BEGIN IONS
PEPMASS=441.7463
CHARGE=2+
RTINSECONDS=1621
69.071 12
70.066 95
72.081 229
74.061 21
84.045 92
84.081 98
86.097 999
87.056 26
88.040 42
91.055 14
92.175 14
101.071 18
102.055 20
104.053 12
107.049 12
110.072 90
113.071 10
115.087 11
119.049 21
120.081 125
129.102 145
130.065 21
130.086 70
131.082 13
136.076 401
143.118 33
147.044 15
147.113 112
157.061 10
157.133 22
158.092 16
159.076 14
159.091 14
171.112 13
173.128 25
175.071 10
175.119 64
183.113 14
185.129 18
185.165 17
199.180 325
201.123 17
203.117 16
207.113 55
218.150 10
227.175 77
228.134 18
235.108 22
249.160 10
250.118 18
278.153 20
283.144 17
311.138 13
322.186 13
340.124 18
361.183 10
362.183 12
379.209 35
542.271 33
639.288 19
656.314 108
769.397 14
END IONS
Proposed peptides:
1. LLNYGFR - 99%
Mods: none
Calculated monoisotopic mass: 881.4759 Da
Intensity explained: 59%
Bonds covered: 6 of 6
Observed mass: 881.478 Da
Residues whose order the peaks leave open: none
Peak annotations: 86.097 L/I immonium, 136.076 Y immonium, 199.180 a2, 120.081 F immonium, 656.314 y5, 227.175 b2, 175.119 y1, 379.209 y3, 542.271 y4, 87.056 N immonium, 639.288 y5-NH3, 228.134 internal LN, 158.092 y1-NH3, 769.397 y6, 322.186 y2, 362.183 y3-NH3

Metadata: Sample from Aliivibrio salmonicida LFI1238. The proteins underwent trypsin digestion. Mass spectrometer Q Exactive, fragmentation HCD.